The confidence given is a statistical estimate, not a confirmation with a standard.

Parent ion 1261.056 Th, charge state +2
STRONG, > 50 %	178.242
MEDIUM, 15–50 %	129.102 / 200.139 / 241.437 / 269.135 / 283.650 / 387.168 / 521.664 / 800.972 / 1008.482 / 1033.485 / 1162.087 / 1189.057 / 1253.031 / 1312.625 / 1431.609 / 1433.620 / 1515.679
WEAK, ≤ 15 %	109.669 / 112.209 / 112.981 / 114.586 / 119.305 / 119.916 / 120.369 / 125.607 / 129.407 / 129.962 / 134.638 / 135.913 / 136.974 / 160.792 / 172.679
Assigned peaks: 200.14: b(2) +AK | 1008.48: b(8) | 129.10: y(1)-H2O
Proposed sequence: AKEQFEQFGPM(ox)MGLSNM(ox)GDMIK (prob. 15%); AKEQFEQFGPMM(ox)GLSNM(ox)GDMIK (prob. 10%); AKEQFEQFGPMMGLSNM(ox)GDM(ox)IK (prob. 10%); AKEQFEQFGPM(ox)MGLSNMGDM(ox)IK (prob. 10%)
These differ only in where the modification sits.
Observed mass: 2520.097 Da

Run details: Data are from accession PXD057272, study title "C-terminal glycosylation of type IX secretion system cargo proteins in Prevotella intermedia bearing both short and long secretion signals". Species of origin: Prevotella intermedia ATCC 25611 = DSM 20706. Sample conditions: strain: ATCC 25611; medium: brain-heart infusion and tryptic soy broth with hemin, vitamin K and cysteine; time: 24 h growth. Peptides were produced with trypsin as the protease. Acquisition was done on Orbitrap Fusion Lumos.